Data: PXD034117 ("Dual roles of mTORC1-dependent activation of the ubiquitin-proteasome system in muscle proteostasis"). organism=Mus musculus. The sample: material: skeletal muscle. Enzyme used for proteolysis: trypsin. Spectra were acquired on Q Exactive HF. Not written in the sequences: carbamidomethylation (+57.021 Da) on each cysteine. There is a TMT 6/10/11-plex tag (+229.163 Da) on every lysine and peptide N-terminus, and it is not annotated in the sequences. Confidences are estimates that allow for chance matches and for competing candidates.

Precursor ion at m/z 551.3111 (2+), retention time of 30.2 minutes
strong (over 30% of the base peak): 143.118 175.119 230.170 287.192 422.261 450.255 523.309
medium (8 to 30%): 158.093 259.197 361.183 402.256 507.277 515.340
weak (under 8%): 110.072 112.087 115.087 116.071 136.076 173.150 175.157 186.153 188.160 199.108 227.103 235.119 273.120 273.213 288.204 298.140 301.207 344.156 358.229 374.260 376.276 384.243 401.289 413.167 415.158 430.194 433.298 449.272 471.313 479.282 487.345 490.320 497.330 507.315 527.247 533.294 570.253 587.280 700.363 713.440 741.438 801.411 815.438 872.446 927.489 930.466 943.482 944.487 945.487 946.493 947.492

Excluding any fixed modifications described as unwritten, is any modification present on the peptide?
Negative.

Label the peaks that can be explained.
y1 +R (175.119); y3 +AD (361.183); y5 +PE (587.280); y6 +L (700.363); y7 +T (801.411); b1 +A (301.207); b2 +T (402.256); b3 +L (515.340); b5 +PE (741.438); y1-NH3 (158.093); y2-NH3 (273.120); y3-NH3 (344.156); y5-NH3 (570.253); b2-H2O (384.243); b3-H2O (497.330); a1 (273.213); a2 (374.260); a3 (487.345); a5 (713.440); internal-PEA (298.140); internal-PEAD (413.167); immonium R-NH3 (112.087); intact tag (230.170)

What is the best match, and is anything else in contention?
ATLPEADR
Confidence: 0.99

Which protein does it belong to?
Alpha-actinin-3 (Actn3, O88990), residues 569 to 576.